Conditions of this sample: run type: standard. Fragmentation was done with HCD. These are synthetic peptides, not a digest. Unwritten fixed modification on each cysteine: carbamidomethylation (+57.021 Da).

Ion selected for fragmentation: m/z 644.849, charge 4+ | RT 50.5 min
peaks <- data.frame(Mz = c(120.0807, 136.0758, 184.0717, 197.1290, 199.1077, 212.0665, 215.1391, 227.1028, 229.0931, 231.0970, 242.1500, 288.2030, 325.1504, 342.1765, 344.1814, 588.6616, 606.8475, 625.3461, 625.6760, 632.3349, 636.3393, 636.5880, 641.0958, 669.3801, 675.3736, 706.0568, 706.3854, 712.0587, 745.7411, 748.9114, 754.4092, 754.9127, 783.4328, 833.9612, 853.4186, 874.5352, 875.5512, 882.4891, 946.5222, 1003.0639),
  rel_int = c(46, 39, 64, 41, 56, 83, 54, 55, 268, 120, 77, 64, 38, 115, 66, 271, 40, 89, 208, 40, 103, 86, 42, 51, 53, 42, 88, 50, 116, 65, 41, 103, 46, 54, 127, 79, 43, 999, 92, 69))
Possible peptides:
1) NNLTELQPGLFHHLRFLEELR | almost certain, 99%
Modified residues: none; Molecular formula: C117H182N34O32; Explained intensity: 68%; Bonds covered: 11 of 20; Observed mass: 2575.367 Da
Annotation: 882.4891 [y14(2+)], 588.6616 [y14(3+)], 229.0931 [b2], 231.0970 [internal TE], 745.7411 [y18(3+)], 342.1765 [b3], 946.5222 [y15(2+)], 212.0665 [b2-NH3], 242.1500 [internal LQ], 1003.0639 [y16(2+)], 344.1814 [internal LTE], 748.9114 [y11(2+)], 288.2030 [y2], 833.9612 [y13(2+)], 215.1391 [internal LT], 675.3736 [y10(2+)], 712.0587 [y17(3+)], 783.4328 [y19(3+)], 120.0807 [F immonium], 197.1290 [internal LT-H2O], 606.8475 [y9(2+)], 325.1504 [b3-NH3]